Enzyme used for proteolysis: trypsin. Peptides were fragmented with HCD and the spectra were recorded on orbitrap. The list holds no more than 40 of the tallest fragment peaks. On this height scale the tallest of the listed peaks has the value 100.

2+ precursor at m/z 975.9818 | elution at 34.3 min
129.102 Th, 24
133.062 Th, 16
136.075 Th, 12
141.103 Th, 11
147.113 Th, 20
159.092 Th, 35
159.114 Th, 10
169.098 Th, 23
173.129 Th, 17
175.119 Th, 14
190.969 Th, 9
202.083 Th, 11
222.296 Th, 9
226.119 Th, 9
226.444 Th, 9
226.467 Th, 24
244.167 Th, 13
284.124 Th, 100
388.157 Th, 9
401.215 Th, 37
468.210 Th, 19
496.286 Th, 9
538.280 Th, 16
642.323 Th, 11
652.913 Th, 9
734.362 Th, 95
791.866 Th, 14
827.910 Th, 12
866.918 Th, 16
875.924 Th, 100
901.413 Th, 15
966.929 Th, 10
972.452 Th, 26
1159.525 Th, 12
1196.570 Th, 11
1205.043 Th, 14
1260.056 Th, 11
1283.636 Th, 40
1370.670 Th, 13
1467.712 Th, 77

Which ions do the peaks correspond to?
175.119 -> y1 +R; 401.215 -> y3 +PE; 538.280 -> y4 +H; 901.413 -> y7 +EYA; 972.452 -> y8 +A; 1283.636 -> y11 +PTL; 642.323 -> y11 2+; 1370.670 -> y12 +S; 1467.712 -> y13 +P; 734.362 -> y13 2+; 791.866 -> y14 2+ +D; 875.924 -> y16 2+ +PA; 866.918 -> y16-H2O 2+; 173.129 -> a2; 141.103 -> PA-CO internal; 169.098 -> PA internal; 284.124 -> PAD internal; 468.210 -> PADPS internal; 136.075 -> Y immonium

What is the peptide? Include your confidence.
SLPADPSPTLAEYAHPER
Confidence in the match: near certain, 99%
Other possibilities: -

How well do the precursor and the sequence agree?
m/z calculated: 975.9814. Resulting error: +0.4 ppm.

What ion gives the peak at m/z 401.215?
The ion at m/z 401.215 is y3, corresponding to the last 3 residues (PER), charge 1+.